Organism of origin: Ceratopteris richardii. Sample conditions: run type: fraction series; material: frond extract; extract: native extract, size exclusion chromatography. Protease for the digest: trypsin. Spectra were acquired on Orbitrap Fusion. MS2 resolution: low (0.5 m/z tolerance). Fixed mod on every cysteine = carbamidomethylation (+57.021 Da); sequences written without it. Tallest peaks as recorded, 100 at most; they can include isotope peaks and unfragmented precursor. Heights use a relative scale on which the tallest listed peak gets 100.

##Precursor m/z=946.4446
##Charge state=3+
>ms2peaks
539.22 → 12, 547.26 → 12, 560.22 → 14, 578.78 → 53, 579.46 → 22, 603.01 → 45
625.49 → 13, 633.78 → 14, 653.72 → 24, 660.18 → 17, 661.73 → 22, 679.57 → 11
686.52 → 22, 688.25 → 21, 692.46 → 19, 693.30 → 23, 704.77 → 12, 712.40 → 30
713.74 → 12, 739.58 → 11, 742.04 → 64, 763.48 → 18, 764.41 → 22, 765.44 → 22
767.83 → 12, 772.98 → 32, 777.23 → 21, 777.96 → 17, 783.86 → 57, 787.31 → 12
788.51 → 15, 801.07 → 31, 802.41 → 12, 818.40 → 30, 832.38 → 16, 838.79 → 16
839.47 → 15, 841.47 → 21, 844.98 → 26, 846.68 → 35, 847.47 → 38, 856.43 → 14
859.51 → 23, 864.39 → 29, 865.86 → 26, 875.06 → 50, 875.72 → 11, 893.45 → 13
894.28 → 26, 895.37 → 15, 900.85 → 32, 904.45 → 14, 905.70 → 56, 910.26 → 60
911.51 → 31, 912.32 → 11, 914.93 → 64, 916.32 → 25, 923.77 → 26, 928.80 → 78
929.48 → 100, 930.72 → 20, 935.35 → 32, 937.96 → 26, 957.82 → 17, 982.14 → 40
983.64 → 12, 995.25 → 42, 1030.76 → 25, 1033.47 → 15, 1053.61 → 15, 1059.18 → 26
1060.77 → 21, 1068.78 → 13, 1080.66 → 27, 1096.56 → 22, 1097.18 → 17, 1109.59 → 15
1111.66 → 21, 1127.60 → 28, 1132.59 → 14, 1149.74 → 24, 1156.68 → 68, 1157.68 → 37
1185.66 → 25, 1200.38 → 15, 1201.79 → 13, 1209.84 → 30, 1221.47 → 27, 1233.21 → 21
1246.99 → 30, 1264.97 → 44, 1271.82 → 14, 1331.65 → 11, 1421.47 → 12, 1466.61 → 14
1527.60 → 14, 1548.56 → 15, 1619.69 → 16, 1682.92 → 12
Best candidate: GREPVFPYWSSCSQPALYSSEVYK, probability 0.99
PTMs: only the fixed ones
Formula: C130H185N31O39S
Precursor error: -1.7 ppm
Explained intensity: 12%
Neutral mass: 2836.312 Da
Order not shown by the fragments: G1-V5, F6-W9, S10-C12, S13-Q14, P15-L17, S20-V22, Y23-K24
Ion assignments:
| m/z | ion |
|---|---|
| 539.22 | b5+ |
| 625.49 | y5+ |
| 686.52 | y12++ or b6+ |
| 712.40 | y6+ |
| 841.47 | b14++ |
| 982.14 | b17++ |
| 1132.59 | b9+ |
| 1156.68 | y10+ |
| 1157.68 | y10+ isotope |
| 1264.97 | b22++ |
| 1466.61 | b12+ |